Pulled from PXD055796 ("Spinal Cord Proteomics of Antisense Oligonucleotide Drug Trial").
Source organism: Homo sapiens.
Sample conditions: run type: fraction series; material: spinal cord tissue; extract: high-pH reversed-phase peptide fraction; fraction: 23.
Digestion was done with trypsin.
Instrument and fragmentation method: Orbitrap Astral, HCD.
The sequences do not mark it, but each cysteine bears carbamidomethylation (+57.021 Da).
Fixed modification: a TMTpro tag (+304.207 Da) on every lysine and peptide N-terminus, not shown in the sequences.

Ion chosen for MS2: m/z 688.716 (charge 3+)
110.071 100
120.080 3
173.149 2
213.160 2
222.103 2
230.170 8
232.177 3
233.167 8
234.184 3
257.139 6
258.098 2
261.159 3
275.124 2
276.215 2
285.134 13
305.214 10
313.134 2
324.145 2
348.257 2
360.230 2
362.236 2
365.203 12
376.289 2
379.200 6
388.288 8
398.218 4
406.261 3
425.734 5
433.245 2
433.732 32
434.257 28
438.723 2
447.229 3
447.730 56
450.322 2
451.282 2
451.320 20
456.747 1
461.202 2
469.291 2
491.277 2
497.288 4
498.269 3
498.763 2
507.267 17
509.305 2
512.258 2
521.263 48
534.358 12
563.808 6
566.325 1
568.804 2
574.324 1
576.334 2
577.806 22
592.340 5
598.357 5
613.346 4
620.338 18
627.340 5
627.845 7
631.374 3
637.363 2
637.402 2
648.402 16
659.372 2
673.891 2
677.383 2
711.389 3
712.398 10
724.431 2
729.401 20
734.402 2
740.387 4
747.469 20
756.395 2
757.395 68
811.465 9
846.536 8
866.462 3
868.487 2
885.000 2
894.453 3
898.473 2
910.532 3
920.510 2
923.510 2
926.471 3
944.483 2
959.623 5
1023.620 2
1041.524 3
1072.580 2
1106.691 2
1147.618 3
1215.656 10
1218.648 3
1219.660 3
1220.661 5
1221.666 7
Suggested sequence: EWHHFLVVNM(ox)K
Estimated confidence: 99%
Share of listed intensity explained: 73%
Cleavages seen: 10 of 10
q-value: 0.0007
Species: Homo sapiens
Neutral mass: 2063.126 Da
Order taken from the database: none
Peak identities: 110.071: imm. H | 120.080: imm. F | 213.160: internal-LV | 233.167: internal-FL-CO | 257.139: internal-HF-CO | 261.159: internal-FL | 275.124: internal-HH | 285.134: internal-HF | 305.214: intact tag | 324.145: internal-WH | 360.230: internal-FLV | 379.200: b3++ | 398.218: internal-HFL | 406.261: a1 | 434.257: b1 | 438.723: b4-H2O++ | 447.730: b4++ | 451.320: y1 | 461.202: internal-WHH | 497.288: internal-HFLV | 512.258: b5-H2O++ | 521.263: b5++ | 534.358: y2-CH4SO | 568.804: b6-H2O++ | 577.806: b6++ | 592.340: a2 | 598.357: y2 | 620.338: b2 | 627.340: b7++ | 627.845: b7++ M+1 | 648.402: y3-CH4SO | 712.398: y3 | 729.401: a3 | 747.469: y4-CH4SO | 757.395: b3 | 811.465: y4 | 846.536: y5-CH4SO | 866.462: a4 | 894.453: b4 | 910.532: y5 | 959.623: y6-CH4SO | 1023.620: y6 | 1041.524: b5 | 1106.691: y7-CH4SO